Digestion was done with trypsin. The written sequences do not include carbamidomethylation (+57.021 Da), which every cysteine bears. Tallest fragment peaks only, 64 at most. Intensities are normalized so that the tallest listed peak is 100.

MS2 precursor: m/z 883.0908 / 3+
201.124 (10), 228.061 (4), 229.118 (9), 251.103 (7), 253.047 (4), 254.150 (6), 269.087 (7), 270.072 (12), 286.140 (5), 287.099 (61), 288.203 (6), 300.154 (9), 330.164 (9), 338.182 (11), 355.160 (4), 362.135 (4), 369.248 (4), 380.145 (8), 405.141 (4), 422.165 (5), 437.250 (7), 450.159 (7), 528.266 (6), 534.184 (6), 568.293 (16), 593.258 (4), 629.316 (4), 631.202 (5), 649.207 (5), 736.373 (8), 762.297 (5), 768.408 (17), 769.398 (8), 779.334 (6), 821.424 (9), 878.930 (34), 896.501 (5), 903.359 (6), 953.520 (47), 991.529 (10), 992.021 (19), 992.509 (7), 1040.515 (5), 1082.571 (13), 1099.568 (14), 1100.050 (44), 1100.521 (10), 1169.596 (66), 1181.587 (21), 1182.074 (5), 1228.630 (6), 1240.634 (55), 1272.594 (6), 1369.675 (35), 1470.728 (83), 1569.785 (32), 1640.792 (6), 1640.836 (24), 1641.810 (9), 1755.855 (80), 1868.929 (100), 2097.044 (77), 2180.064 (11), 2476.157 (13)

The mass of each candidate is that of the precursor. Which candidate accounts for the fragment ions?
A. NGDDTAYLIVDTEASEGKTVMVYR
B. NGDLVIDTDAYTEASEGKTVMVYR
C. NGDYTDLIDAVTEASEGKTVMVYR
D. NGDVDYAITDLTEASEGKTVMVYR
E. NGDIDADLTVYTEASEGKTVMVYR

C
How many b and y ions match? 13 for A, 13 for B, 22 for C, 14 for D and 13 for E.

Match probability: 99%
Annotated peaks: 201.124 = int. VT, 229.118 = int. DL, 269.087 = b3-H2O+, 270.072 = b3-NH3+, 286.140 = int. DAV, 287.099 = b3+, 300.154 = int. IDA, 330.164 = int. TDL, 338.182 = y2+, 362.135 = int. DYT-H2O, 380.145 = int. DYT, 422.165 = a4+, 437.250 = y3+, 450.159 = b4+, 534.184 = b5-NH3+, 568.293 = y4+, 649.207 = b6-NH3+, 762.297 = b7-NH3+, 768.408 = y6+, 779.334 = b7+, 896.501 = y7+, 953.520 = y8+, 991.529 = y18++, 1040.515 = y19-NH3++, 1082.571 = y9+, 1099.568 = y20++, 1169.596 = y10+, 1240.634 = y11+, 1369.675 = y12+, 1470.728 = y13+, 1569.785 = y14+, 1640.836 = y15+, 1755.855 = y16+, 1868.929 = y17+, 2097.044 = y19+, 2180.064 = y20-H2O+, 2476.157 = y22+